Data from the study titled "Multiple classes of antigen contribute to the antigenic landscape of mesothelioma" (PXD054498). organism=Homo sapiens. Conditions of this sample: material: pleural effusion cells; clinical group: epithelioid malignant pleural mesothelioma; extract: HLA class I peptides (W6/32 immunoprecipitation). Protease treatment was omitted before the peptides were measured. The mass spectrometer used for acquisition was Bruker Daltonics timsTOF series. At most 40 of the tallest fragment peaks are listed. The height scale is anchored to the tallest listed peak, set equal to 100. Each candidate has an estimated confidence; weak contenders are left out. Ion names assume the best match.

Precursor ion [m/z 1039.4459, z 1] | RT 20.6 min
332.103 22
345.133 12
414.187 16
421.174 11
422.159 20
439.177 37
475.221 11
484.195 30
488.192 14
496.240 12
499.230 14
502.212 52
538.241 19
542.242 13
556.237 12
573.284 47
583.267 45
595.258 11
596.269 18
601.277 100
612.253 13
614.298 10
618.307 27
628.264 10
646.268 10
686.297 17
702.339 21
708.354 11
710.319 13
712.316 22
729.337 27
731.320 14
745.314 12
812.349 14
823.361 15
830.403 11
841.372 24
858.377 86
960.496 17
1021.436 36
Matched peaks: 332.10 b3 | 414.19 int. GVQE | 421.17 y3-18 | 439.18 y3 | 484.20 b5-18 | 502.21 b5 | 538.24 y4 | 573.28 a6 | 583.27 b6-18 | 595.26 y5 | 601.28 b6 | 708.35 y6 | 712.32 b7-17 | 729.34 b7 | 823.36 y7 | 841.37 b8-17 | 858.38 b8 | 1021.44 prec-18
Best candidate: SEDLGVQEY 0.99
Modified residues: none | Calculated monoisotopic mass: 1038.4506 Da | Mass error: -11.5 ppm | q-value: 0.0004 | Taxon: Homo sapiens | Residues whose order the peaks leave open: S1-E2